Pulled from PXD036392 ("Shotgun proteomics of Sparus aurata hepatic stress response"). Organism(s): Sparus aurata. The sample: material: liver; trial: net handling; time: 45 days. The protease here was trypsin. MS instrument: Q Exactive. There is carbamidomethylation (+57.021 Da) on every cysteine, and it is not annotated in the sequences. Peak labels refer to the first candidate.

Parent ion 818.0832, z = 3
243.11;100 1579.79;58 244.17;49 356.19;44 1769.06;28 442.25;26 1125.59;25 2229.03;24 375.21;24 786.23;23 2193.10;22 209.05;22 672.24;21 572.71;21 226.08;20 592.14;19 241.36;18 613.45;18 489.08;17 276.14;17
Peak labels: y2 (244.17) | y3 (375.21) | y9 (1125.59) | y13 (1579.79) | b2 (243.11) | b3 (356.19) | y18-NH3 (2193.10) | b2-NH3 (226.08) | int(QF) (276.14)
Likeliest peptide: NQLLEQFPDIESWLNHIMPK
Match confidence: 0.90
PTMs: none
Chemical formula: C112H170N28O32S
Precursor error: +0.9 ppm
Explained intensity: 60%
Backbone bonds with an ion: 6 of 19
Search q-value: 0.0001
Protein match: Malignant T-cell-amplified sequence (MCTS2, A0A671WDS0)
Position in protein: 27-46
Order taken from the database: N1-Q2, L4-F7, P8-E11, S12-I17, P19-K20